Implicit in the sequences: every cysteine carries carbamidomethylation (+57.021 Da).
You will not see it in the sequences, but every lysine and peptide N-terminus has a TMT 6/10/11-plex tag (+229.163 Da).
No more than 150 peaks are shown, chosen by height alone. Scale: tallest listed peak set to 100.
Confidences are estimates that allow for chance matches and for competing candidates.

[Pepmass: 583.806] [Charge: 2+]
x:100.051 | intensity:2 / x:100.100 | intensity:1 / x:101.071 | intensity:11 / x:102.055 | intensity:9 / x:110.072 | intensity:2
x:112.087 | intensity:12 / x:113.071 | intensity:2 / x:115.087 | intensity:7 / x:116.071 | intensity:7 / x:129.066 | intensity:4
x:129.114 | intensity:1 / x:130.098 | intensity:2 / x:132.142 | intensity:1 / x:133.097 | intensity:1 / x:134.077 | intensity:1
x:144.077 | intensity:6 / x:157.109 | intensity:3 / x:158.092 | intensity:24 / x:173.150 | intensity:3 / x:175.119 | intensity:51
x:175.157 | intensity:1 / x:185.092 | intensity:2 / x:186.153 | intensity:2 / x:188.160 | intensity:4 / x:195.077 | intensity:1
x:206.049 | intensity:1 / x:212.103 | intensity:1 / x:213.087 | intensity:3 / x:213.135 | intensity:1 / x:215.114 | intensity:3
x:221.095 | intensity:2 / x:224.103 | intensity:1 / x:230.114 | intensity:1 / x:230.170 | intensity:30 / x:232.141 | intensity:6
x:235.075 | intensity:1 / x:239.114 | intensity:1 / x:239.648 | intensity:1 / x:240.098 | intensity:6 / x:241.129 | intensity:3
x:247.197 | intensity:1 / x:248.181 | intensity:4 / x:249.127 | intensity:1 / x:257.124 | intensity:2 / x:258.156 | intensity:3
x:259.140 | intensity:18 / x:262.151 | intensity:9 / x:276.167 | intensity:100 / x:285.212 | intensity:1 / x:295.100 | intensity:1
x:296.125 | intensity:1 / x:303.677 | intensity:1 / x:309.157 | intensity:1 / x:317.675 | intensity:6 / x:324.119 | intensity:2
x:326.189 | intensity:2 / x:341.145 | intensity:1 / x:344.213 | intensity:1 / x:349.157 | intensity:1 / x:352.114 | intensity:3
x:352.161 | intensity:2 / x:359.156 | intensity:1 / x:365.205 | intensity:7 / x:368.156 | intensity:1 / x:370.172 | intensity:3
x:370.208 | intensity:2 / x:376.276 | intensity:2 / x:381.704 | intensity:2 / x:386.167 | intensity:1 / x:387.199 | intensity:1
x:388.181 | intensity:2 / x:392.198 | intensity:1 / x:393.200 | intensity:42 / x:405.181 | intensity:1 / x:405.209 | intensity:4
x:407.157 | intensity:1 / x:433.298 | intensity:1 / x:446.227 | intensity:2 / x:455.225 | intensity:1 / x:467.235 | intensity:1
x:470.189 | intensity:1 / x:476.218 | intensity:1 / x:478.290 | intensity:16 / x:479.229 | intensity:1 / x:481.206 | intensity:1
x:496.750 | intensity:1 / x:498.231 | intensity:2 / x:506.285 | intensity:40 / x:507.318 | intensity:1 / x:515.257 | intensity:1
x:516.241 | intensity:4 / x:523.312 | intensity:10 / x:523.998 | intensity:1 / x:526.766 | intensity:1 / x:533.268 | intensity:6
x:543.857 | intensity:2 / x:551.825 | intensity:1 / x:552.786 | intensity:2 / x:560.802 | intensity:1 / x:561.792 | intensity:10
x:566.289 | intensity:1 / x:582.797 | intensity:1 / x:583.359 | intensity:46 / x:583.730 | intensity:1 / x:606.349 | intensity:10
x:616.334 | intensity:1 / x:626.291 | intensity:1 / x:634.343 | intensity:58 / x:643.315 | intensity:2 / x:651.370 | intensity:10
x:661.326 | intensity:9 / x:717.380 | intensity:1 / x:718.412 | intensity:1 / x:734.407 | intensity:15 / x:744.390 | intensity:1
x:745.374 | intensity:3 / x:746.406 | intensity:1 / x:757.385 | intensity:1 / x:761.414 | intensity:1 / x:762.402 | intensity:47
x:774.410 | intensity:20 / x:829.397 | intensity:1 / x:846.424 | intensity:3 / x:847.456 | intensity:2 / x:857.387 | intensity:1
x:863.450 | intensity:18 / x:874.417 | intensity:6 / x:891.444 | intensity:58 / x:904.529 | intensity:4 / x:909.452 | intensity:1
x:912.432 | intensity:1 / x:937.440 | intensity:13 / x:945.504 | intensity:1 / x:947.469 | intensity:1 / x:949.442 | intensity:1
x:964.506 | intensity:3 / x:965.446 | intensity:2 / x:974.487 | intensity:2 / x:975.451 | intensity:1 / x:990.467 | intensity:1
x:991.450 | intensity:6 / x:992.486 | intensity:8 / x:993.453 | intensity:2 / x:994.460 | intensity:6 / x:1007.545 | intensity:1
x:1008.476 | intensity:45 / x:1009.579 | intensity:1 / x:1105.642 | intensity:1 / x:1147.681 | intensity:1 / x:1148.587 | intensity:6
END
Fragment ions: 175.119 -> y1, 276.167 -> y2, 405.209 -> y3, 533.268 -> y4, 661.326 -> y5, 774.410 -> y6, 393.200 -> b1, 506.285 -> b2, 634.343 -> b3, 762.402 -> b4, 891.444 -> b5, 992.486 -> b6, 157.109 -> y1-H2O, 158.092 -> y1-NH3, 258.156 -> y2-H2O, 259.140 -> y2-NH3, 387.199 -> y3-H2O, 388.181 -> y3-NH3, 515.257 -> y4-H2O, 516.241 -> y4-NH3, 643.315 -> y5-H2O, 757.385 -> y6-NH3, 616.334 -> b3-H2O, 744.390 -> b4-H2O, 745.374 -> b4-NH3, 874.417 -> b5-NH3, 974.487 -> b6-H2O, 365.205 -> a1, 478.290 -> a2, 606.349 -> a3, 734.407 -> a4, 863.450 -> a5, 257.124 -> QQ internal, 341.145 -> QET-H2O internal, 359.156 -> QET internal, 368.156 -> QQE-H2O internal, 370.208 -> IQQ internal, 386.167 -> QQE internal, 101.071 -> imm. Q, 102.055 -> imm. E, 112.087 -> imm. R-NH3, 129.114 -> imm. R, 230.170 -> tag ion
Likeliest peptide: M[+31.9898]IQQETR (90%)
Elemental formula: C44[13C]4H84N13[15N]O17S
Theoretical neutral mass: 1165.5964 Da
Matched intensity: 66%
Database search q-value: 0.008
Protein match: Large ribosomal subunit protein uL14 (rplN, Q99S31)
Residues: 1-7
Protein's organism: Staphylococcus aureus
Neutral mass: 1165.597 Da
Stretches of unproven order: none

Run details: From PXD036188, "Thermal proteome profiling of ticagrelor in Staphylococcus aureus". Organism of origin: Staphylococcus aureus. Experimental condition: tmt mix: ticagrelor doses and temperatures (2D thermal proteome profiling). The protease here was trypsin. The spectra were recorded on Q Exactive.